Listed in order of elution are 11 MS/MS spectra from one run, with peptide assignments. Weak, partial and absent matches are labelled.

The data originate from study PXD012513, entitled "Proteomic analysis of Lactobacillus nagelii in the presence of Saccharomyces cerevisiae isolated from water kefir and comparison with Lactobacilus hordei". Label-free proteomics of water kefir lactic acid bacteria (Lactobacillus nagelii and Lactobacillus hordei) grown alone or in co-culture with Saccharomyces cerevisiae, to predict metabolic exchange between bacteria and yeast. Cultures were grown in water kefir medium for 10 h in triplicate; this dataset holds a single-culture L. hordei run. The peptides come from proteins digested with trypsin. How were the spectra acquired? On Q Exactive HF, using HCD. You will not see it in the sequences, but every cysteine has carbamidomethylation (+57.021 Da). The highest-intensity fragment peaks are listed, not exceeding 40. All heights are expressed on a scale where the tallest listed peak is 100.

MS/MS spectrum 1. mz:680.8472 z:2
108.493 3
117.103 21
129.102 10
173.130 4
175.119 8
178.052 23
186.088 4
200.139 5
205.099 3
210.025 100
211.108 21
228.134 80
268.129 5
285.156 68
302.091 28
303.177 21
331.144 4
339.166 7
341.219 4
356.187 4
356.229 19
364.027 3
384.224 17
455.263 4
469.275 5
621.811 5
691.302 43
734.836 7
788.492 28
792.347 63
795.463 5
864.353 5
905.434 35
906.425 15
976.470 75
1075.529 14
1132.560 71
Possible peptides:
1) VQGVALTGSEDAGR as its M+1 isotope (very high, 99%)
PTMs: none | Monoisotopic mass: 1358.6790 Da | Share of listed intensity explained: 67% | Backbone bonds with an ion: 8 of 13 | Neutral mass: 1359.680 Da (M+1 peak) | Order not fixed by the main ion series: V1-Q2, G8-D11, A12-G13
What each peak is: 175.119 -> y1 | 303.177 -> y3 | 691.302 -> y7 | 792.347 -> y8 | 905.434 -> y9 | 976.470 -> y10 | 1075.529 -> y11 | 1132.560 -> y12 | 228.134 -> b2 | 285.156 -> b3 | 384.224 -> b4 | 455.263 -> b5 | 621.811 -> y13-H2O++ | 211.108 -> b2-NH3 | 268.129 -> b3-NH3 | 200.139 -> a2 | 356.229 -> a4 | 186.088 -> int QG | 341.219 -> int GVAL

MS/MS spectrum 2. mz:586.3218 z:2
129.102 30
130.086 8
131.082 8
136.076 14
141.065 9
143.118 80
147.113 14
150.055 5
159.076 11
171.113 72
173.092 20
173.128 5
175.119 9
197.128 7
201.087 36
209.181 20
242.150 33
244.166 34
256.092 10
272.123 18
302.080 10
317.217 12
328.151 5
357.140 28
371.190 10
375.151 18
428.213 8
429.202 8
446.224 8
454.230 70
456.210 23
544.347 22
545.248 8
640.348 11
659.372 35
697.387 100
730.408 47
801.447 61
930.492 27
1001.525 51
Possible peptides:
1) AVAEAAN[+0.9840]NLGIK (high, 95%)
PTMs: deamidation on N7 | Monoisotopic mass: 1170.6245 Da | Share of listed intensity explained: 57% | Backbone bonds with an ion: 8 of 11 | Neutral mass: 1170.629 Da | Order not fixed by the main ion series: A1-V2, N8-L9, G10-I11
What each peak is: 147.113 -> y1 | 317.217 -> y3 | 544.347 -> y5 | 659.372 -> y6 | 730.408 -> y7 | 801.447 -> y8 | 930.492 -> y9 | 1001.525 -> y10 | 171.113 -> b2 | 242.150 -> b3 | 371.190 -> b4 | 129.102 -> y1-H2O | 130.086 -> y1-NH3 | 143.118 -> a2 | 173.092 -> int AE-CO | 201.087 -> int AE | 272.123 -> int AEA

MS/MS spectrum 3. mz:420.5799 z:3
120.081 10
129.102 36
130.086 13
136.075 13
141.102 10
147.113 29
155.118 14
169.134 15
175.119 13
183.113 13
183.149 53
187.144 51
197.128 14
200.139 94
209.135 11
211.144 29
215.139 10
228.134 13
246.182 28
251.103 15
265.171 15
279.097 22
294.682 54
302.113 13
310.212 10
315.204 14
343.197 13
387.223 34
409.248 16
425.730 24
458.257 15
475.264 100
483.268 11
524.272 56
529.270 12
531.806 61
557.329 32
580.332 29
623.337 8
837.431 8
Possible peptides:
1) VPIVFDSGIRR as its M+1 isotope (very high, 99%)
PTMs: none | Monoisotopic mass: 1257.7194 Da | Share of listed intensity explained: 35% | Backbone bonds with an ion: 6 of 10 | Neutral mass: 1258.718 Da (M+1 peak) | Order not fixed by the main ion series: F5-D6, S7-R10
What each peak is: 175.119 -> y1 | 294.682 -> y5++ | 425.730 -> y7++ | 475.264 -> y8++ | 531.806 -> y9++ | 580.332 -> y10++ | 387.223 -> y10+++ | 197.128 -> b2 | 310.212 -> b3 | 169.134 -> a2 | 120.081 -> Imm-F

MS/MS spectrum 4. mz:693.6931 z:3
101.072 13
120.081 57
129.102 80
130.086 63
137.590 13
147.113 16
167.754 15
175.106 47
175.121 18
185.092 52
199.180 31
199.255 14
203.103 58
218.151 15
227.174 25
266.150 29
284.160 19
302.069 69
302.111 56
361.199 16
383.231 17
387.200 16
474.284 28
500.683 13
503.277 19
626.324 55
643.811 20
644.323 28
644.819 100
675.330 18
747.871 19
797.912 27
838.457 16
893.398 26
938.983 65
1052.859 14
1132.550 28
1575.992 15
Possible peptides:
1) TTPSVVSFKN[+0.9840]GETQVGEVAK (high, 85%)
PTMs: deamidation on N10 | Monoisotopic mass: 2078.0532 Da | Share of listed intensity explained: 54% | Backbone bonds with an ion: 7 of 19 | Neutral mass: 2078.057 Da | Order not fixed by the main ion series: P3-V6, S7-K9, N10-T13, Q14-V15, G16-V18
What each peak is: 147.113 -> y1 | 218.151 -> y2 | 503.277 -> y5 | 1132.550 -> y11 | 747.871 -> y14++ | 938.983 -> y18++ | 626.324 -> y18+++ | 203.103 -> b2 | 675.330 -> b13++ | 129.102 -> y1-H2O | 130.086 -> y1-NH3 | 185.092 -> b2-H2O | 175.106 -> a2 | 266.150 -> int PSV-H2O | 284.160 -> int PSV | 383.231 -> int PSVV | 101.072 -> Imm-Q | 120.081 -> Imm-F

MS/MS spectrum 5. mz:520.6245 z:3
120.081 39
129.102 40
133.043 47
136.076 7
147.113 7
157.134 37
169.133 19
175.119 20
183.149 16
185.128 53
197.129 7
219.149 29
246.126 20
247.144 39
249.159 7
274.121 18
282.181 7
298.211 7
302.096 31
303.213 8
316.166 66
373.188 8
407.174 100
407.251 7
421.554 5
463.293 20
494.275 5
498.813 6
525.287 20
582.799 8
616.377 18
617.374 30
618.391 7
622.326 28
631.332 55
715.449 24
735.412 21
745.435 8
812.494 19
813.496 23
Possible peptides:
1) ALLPDGEKIQAFTR as its M+1 isotope (very high, 99%)
PTMs: none | Monoisotopic mass: 1557.8515 Da | Share of listed intensity explained: 35% | Backbone bonds with an ion: 8 of 13 | Neutral mass: 1558.852 Da (M+1 peak) | Order not fixed by the main ion series: A1-L2, G6-K8, A11-T13
What each peak is: 175.119 -> y1 | 494.275 -> y4 | 622.326 -> y5 | 735.412 -> y6 | 525.287 -> y9++ | 582.799 -> y10++ | 631.332 -> y11++ | 185.128 -> b2 | 298.211 -> b3 | 157.134 -> a2 | 302.096 -> int DGE | 120.081 -> Imm-F

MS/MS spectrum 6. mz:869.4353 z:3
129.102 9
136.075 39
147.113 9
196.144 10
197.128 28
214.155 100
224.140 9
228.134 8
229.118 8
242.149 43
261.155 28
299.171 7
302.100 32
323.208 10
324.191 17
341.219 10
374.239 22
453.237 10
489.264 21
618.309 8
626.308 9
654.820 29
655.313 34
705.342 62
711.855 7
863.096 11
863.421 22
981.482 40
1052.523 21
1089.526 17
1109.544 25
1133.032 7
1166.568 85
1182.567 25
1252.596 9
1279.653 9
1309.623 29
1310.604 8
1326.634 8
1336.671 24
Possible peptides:
1) QIVELANHSNYGLGGAIYSEDLNK as its M+1 isotope (very high, 98%)
PTMs: none | Monoisotopic mass: 2604.2820 Da | Share of listed intensity explained: 91% | Backbone bonds with an ion: 15 of 23 | Neutral mass: 2605.284 Da (M+1 peak) | Order not fixed by the main ion series: Q1-I2, E4-H8, S9-Y11, I17-Y18
What each peak is: 147.113 -> y1 | 261.155 -> y2 | 374.239 -> y3 | 489.264 -> y4 | 618.309 -> y5 | 705.342 -> y6 | 981.482 -> y8 | 1052.523 -> y9 | 1109.544 -> y10 | 1166.568 -> y11 | 1279.653 -> y12 | 1336.671 -> y13 | 1133.032 -> y21++ | 1182.567 -> y22++ | 242.149 -> b2 | 341.219 -> b3 | 453.237 -> b8++ | 1326.634 -> b12 | 129.102 -> y1-H2O | 224.140 -> b2-H2O | 323.208 -> b3-H2O | 324.191 -> b3-NH3 | 1089.526 -> b10-NH3 | 1252.596 -> b11-NH3 | 626.308 -> b11-H2O++ | 1309.623 -> b12-NH3 | 654.820 -> b12-H2O++ | 655.313 -> b12-NH3++ | 711.855 -> b13-NH3++ | 214.155 -> a2 | 863.096 -> parent-H2O+++ | 863.421 -> parent-NH3+++ | 228.134 -> int LN | 229.118 -> int VE | 299.171 -> int LAN | 136.075 -> Imm-Y

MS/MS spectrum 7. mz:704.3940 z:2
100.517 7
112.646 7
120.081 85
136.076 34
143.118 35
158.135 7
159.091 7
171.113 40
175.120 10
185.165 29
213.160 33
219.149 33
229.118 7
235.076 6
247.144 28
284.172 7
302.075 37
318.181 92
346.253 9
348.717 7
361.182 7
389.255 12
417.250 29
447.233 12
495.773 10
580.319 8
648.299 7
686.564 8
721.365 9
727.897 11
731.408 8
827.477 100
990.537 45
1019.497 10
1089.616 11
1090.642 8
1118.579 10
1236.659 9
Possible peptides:
1) AVFVYPGLIYHK as its M+1 isotope (very high, 99%)
PTMs: none | Monoisotopic mass: 1405.7758 Da | Share of listed intensity explained: 69% | Backbone bonds with an ion: 6 of 11 | Neutral mass: 1406.773 Da (M+1 peak) | Order not fixed by the main ion series: A1-V2, P6-I9, H11-K12
What each peak is: 284.172 -> y2 | 447.233 -> y3 | 827.477 -> y7 | 990.537 -> y8 | 495.773 -> y8++ | 1089.616 -> y9 | 171.113 -> b2 | 318.181 -> b3 | 417.250 -> b4 | 143.118 -> a2 | 389.255 -> a4 | 219.149 -> int VF-CO | 247.144 -> int VF | 120.081 -> Imm-F | 136.076 -> Imm-Y

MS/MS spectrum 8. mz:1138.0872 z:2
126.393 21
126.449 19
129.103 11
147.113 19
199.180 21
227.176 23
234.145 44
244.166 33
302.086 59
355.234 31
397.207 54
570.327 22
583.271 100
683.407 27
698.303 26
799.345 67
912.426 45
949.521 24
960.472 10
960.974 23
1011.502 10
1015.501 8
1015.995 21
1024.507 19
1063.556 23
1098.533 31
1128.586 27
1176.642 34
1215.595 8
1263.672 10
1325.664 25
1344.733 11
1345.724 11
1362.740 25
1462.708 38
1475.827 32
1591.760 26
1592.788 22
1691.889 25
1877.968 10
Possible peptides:
1) IIQSQIEHNLSVITDGEYSK as its M+1 isotope (very high, 99%)
PTMs: none | Monoisotopic mass: 2273.1539 Da | Share of listed intensity explained: 85% | Backbone bonds with an ion: 16 of 19 | Neutral mass: 2274.160 Da (M+1 peak) | Order not fixed by the main ion series: S4-Q5, G16-E17
What each peak is: 147.113 -> y1 | 234.145 -> y2 | 397.207 -> y3 | 583.271 -> y5 | 698.303 -> y6 | 799.345 -> y7 | 912.426 -> y8 | 1011.502 -> y9 | 1098.533 -> y10 | 1325.664 -> y12 | 1462.708 -> y13 | 1591.760 -> y14 | 960.472 -> y17++ | 1024.507 -> y18++ | 227.176 -> b2 | 355.234 -> b3 | 570.327 -> b5 | 683.407 -> b6 | 949.521 -> b8 | 1063.556 -> b9 | 1176.642 -> b10 | 1263.672 -> b11 | 1362.740 -> b12 | 1475.827 -> b13 | 1691.889 -> b15 | 1877.968 -> b17 | 129.103 -> y1-H2O | 1015.501 -> y18-H2O++ | 1015.995 -> y18-NH3++ | 1344.733 -> b12-H2O | 1345.724 -> b12-NH3 | 199.180 -> a2 | 1128.586 -> parent-H2O++ | 960.974 -> y17++ isotope

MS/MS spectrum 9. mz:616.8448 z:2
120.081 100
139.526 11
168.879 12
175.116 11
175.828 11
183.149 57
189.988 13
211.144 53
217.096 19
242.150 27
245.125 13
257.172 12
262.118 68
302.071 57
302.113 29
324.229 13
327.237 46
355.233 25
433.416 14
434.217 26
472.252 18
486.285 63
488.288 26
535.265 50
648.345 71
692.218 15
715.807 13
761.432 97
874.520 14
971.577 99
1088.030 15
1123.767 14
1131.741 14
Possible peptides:
1) FNPLILTGAMR (very high, 99%)
PTMs: none | Monoisotopic mass: 1231.6747 Da | Share of listed intensity explained: 66% | Backbone bonds with an ion: 7 of 10 | Neutral mass: 1231.675 Da | Order not fixed by the main ion series: F1-N2, G8-M10
What each peak is: 175.116 -> y1 | 434.217 -> y4 | 535.265 -> y5 | 648.345 -> y6 | 761.432 -> y7 | 874.520 -> y8 | 971.577 -> y9 | 486.285 -> y9++ | 262.118 -> b2 | 472.252 -> b4 | 183.149 -> int PL-CO | 211.144 -> int PL | 324.229 -> int PLI | 120.081 -> Imm-F

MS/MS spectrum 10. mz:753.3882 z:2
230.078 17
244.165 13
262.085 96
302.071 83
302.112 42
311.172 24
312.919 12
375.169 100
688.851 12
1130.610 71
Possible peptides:
1) M[+15.9949]NIPVTLFDDVPK as its M+1 isotope (moderate, 70%)
Neutral mass: 1504.762 Da (M+1 peak)
What each peak is: 244.165 -> y2 | 1130.610 -> y10 | 262.085 -> b2 | 375.169 -> b3 | 311.172 -> b3-CH4SO

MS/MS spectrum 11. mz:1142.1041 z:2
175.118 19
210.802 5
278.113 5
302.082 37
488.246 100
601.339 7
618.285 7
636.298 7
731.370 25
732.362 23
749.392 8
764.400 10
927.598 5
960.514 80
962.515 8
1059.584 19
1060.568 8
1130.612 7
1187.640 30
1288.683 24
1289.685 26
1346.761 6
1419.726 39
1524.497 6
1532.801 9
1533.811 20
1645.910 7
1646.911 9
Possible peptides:
1) SLYNSALIMTGAVPVYIPTDR as its M+2 isotope (very high, 99%)
PTMs: none | Monoisotopic mass: 2280.1824 Da | Share of listed intensity explained: 87% | Backbone bonds with an ion: 12 of 20 | Neutral mass: 2282.194 Da (M+2 peak) | Order not fixed by the main ion series: S1-A6, P14-V15, P18-D20
What each peak is: 175.118 -> y1 | 488.246 -> y4 | 601.339 -> y5 | 764.400 -> y6 | 960.514 -> y8 | 1059.584 -> y9 | 1130.612 -> y10 | 1187.640 -> y11 | 1288.683 -> y12 | 1419.726 -> y13 | 1532.801 -> y14 | 1645.910 -> y15 | 636.298 -> b6 | 749.392 -> b7 | 618.285 -> b6-H2O | 731.370 -> b7-H2O | 732.362 -> b7-NH3 | 278.113 -> int YN | 1289.685 -> y12 isotope | 1533.811 -> y14 isotope | 1646.911 -> y15 isotope